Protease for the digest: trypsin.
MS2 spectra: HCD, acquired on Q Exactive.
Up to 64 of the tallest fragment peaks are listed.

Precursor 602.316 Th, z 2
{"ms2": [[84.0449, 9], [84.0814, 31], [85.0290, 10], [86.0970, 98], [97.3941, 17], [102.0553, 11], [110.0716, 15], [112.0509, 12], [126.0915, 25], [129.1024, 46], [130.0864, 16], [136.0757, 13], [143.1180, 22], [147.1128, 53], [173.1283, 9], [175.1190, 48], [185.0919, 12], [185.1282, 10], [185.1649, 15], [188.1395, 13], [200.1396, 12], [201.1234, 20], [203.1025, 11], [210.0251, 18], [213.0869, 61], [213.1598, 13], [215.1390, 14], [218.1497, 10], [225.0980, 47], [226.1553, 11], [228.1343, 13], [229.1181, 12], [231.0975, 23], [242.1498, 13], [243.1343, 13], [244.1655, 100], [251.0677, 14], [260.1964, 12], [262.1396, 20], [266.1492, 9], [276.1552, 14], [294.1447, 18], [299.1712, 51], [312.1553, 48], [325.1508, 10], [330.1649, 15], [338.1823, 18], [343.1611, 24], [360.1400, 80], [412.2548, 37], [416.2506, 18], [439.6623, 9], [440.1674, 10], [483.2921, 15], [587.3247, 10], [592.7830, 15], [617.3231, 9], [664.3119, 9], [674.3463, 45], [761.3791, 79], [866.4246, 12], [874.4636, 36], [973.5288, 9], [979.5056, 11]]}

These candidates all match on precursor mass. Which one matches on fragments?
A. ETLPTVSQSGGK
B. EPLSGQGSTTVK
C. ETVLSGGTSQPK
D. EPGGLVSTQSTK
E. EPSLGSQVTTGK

C, namely ETVLSGGTSQPK.

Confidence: firm
What each peak is: 147.11 -> y1, 244.17 -> y2, 617.32 -> y6, 674.35 -> y7, 761.38 -> y8, 874.46 -> y9, 973.53 -> y10, 231.10 -> b2, 330.16 -> b3, 129.10 -> y1-H2O, 130.09 -> y1-NH3, 226.16 -> y2-H2O, 213.09 -> b2-H2O, 312.16 -> b3-H2O, 102.06 -> a1, 203.10 -> a2, 84.04 -> imm(E-H2O), 84.08 -> imm(K-NH3), 86.10 -> imm(L/I)